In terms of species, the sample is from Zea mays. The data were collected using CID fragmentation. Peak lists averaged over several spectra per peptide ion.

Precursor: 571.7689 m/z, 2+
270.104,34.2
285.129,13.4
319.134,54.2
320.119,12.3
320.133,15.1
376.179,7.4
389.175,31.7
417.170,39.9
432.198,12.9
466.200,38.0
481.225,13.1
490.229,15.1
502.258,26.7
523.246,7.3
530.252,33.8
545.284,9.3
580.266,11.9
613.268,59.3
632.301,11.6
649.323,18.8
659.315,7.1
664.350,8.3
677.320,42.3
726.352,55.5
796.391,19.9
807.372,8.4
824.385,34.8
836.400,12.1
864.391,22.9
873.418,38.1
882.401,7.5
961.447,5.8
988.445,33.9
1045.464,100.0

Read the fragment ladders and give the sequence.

The precursor, m/z 571.7689 with charge state 2+, has neutral mass 1141.523 Da.

The y series is read from the C-terminus and starts from water plus a proton (19.018):
y2 319.134: +300.116 = a gap consistent with H + Y, or N + W
y3 466.200: +147.066 = F
y4 613.268: +147.068 = F
y5 726.352: +113.084 = L/I
y6 873.418: +147.066 = F
y7 988.445: +115.027 = D
y8 1045.464: +57.019 = G
Interval from the last y ion to the full peptide (MH+): 97.07 = P

b-ion series, N-terminus onward, starting at 1.007 (a proton):
b 270.104: +269.097 = an unassigned stretch
b 417.170: +147.066 = F
b 530.252: +113.082 = L/I
b 677.320: +147.068 = F
b 824.385: +147.065 = F
b 961.447: +137.062 = H
Last b ion to MH+ minus water: 163.07 = Y

So the match is PGDFLFFHY, and its mass works out to 1141.523 Da. The steps do not tell L from I, so the letters chosen there are not shown by the ladders.

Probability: 0.99
Annotated peaks: 319.134: y2 | 466.200: y3 | 613.268: y4 | 726.352: y5 | 873.418: y6 | 988.445: y7 | 1045.464: y8 | 270.104: b3 | 417.170: b4 | 530.252: b5 | 677.320: b6 | 824.385: b7 | 961.447: b8 | 481.225: b8^2 | 659.315: b6-H2O | 389.175: a4 | 502.258: a5 | 649.323: a6 | 796.391: a7 | 285.129: internal-FH | 320.119: internal-GDF | 376.179: internal-DFL | 432.198: internal-FFH | 523.246: internal-DFLF | 545.284: internal-LFFH | 320.133: y2 iso1